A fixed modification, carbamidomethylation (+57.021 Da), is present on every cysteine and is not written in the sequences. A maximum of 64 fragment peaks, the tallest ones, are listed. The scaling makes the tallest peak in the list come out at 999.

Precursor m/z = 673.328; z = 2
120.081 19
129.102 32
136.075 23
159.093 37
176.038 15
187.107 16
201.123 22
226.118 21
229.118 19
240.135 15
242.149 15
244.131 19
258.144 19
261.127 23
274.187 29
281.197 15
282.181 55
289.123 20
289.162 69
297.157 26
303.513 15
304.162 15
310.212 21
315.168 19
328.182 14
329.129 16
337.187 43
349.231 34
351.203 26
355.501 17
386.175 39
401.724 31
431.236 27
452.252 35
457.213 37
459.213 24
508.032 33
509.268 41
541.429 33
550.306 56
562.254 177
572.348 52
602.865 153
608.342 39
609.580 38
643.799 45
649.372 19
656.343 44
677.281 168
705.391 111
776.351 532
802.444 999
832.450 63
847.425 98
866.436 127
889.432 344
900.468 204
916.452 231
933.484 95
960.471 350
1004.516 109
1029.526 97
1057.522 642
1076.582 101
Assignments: y_2 +NR at 289.162 | y_5 +ASD at 562.254 | y_6 +D at 677.281 | y_7 +V at 776.351 | y_8 +I at 889.432 | y_9 +A at 960.471 | y_10 +P at 1057.522 | b_1 +[+27.9949]-M[+15.9949] at 176.038 | b_2 +L at 289.123 | b_3 +P at 386.175 | b_4 +A at 457.213 | a_2 at 261.127 | int(LPA) at 282.181
Proposed peptide: [+27.9949]-M[+15.9949]LPAIVDASDNR
Confidence in the match: strong
Modified residues: formylation on the N-terminus and oxidation on M1; Cleavages seen: 8 of 11; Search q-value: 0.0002; Order not shown by the fragments: A8-D10, N11-R12

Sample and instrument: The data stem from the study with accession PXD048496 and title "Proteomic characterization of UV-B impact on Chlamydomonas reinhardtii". Species of origin: Chlamydomonas reinhardtii. Recorded for this sample: material: cells, membrane-enriched pellet; treatment: UV-B; time: 16 h; medium: High Salt Medium. The digest was prepared with trypsin. Acquired on Q Exactive HF.